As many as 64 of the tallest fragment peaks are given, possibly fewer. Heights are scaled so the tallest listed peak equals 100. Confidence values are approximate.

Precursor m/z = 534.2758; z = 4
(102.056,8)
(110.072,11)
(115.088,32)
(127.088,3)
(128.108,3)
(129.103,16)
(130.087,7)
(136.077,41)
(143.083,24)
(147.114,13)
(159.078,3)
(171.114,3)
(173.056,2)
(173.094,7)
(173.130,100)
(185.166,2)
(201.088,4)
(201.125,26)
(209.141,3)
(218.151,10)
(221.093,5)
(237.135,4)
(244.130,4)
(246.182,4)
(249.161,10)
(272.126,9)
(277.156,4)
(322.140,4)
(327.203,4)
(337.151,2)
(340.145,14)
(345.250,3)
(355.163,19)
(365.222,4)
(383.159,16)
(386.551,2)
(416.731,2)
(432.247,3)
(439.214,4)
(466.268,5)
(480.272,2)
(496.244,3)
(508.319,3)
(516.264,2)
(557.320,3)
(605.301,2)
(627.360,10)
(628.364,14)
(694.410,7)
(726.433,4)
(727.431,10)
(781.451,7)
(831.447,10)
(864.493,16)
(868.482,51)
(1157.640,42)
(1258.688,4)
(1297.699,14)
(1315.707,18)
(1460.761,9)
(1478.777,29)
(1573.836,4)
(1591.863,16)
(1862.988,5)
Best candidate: AAEN[Deamidated]GVLYGTPTKHEVTFAK (95%)
PTMs: deamidation on N4 | Formula: C96H148N24O31 | Calculated mass: 2133.0742 Da | Bond coverage: 13 of 19 | Protein: Glutamate-1-semialdehyde 2,1-aminomutase 2 (gsaB, P71084) | Neutral mass: 2133.074 Da | Stretches of unproven order: N4-V6, P11-T12, H14-V16
Labelled peaks: 147.114 y1, 218.151 y2, 365.222 y3, 466.268 y4, 831.447 y7, 480.272 y8(2+), 1157.640 y10, 386.551 y10(3+), 1258.688 y11, 1315.707 y12, 1478.777 y13, 1591.863 y14, 1862.988 y17, 143.083 b2, 272.126 b3, 129.103 y1-18, 130.087 y1-17, 201.125 y2-17, 1297.699 y12-18, 1460.761 y13-18, 1573.836 y14-18, 115.088 a2, 244.130 a3, 159.078 GT internal, 173.056 N[Deamidated]G internal, 173.094 AE-28 internal, 201.088 AE internal, 221.093 YG internal, 249.161 LY-28 internal, 277.156 LY internal, 322.140 YGT internal, 327.203 PTK internal, 102.056 E immonium, 110.072 H immonium, 136.077 Y immonium

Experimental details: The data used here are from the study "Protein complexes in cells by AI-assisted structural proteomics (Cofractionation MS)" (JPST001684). Sampled organism(s): Bacillus subtilis subsp. subtilis str. 168. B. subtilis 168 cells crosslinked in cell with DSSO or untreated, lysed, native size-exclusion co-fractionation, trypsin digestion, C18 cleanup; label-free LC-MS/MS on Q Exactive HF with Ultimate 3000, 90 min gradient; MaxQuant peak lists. Digested with trypsin.